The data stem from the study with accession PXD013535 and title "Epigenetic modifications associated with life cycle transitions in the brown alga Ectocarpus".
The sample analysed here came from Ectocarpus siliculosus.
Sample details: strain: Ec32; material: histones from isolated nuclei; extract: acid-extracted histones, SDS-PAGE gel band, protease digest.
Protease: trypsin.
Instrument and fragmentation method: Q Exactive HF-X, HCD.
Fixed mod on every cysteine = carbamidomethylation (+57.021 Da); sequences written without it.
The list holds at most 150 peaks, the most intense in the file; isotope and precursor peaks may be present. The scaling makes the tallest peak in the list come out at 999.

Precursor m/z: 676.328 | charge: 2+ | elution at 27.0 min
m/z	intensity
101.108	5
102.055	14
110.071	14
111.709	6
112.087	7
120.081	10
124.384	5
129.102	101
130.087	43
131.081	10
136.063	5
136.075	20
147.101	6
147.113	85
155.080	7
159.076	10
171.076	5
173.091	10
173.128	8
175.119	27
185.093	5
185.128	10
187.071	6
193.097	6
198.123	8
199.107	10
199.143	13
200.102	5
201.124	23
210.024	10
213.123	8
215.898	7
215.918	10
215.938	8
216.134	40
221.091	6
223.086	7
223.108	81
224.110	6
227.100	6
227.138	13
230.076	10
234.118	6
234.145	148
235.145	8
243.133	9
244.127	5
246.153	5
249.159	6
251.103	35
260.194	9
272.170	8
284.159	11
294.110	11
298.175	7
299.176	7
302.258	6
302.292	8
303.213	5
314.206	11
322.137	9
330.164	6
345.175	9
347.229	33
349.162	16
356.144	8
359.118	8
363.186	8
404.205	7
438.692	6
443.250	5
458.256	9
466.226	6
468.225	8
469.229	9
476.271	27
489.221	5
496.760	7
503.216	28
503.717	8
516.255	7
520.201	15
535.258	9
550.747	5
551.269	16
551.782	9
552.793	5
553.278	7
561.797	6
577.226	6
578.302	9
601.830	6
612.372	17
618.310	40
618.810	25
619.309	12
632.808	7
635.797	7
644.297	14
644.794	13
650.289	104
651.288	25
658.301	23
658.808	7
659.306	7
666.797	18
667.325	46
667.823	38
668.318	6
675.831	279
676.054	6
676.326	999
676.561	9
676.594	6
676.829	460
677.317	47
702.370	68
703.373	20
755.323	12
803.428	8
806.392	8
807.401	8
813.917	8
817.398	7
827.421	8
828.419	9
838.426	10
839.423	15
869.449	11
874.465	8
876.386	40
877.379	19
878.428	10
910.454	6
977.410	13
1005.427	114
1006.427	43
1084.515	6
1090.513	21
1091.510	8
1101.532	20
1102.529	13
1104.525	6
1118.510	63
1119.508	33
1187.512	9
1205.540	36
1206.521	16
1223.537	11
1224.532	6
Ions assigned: 147.113 y1+ +K, 234.145 y2+ +S, 347.229 y3+ +L, 476.271 y4+ +E, 702.370 y6+ +PE, 817.398 y7+ +D, 632.808 y11++, 251.103 b2+ +SY, 322.137 b3+ +A, 535.258 b5+ +GR, 650.289 b6+ +D, 876.386 b8+ +PE, 438.692 b8++, 1005.427 b9+ +E, 503.216 b9++, 1118.510 b10+ +L, 1205.540 b11+ +S, 129.102 y1-H2O+, 130.087 y1-NH3+, 216.134 y2-H2O+, 458.256 y4-H2O+, 1084.515 y10-NH3+, 550.747 b10-H2O++, 223.108 a2+, 1090.513 a10+, 667.325 precursor-H2O++, 676.326 precursor++, 173.128 int(LS-CO), 199.107 int(PE-CO), 201.124 int(LS), 227.100 int(PE), 243.133 int(EL), 330.164 int(ELS), 356.144 int(PEE), 469.229 int(PEEL), 101.108 Imm-K, 102.055 Imm-E, 112.087 Imm-R-NH3, 136.075 Imm-Y, 224.110 a2+ 13C, 235.145 y2+ 13C, 503.717 b9++ 13C, 651.288 b6+ 13C, 667.823 precursor-H2O++ 13C, 676.829 precursor++ 13C, 703.373 y6+ 13C, 1006.427 b9+ 13C, 1091.510 a10+ 13C, 1119.508 b10+ 13C
Peptide matches:
  SYAGRDPEELSK | confident
PTMs: none | Chemical formula: C57H90N16O22 | Theoretical neutral mass: 1350.6416 Da | Intensity explained: 70% | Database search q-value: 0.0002 | Protein: Similar to Chalcone Isomerase (CHI, D7G2G9) | Residues: 92-103 | Neutral mass: 1350.641 Da | Order taken from the database: G4-R5, P7-E8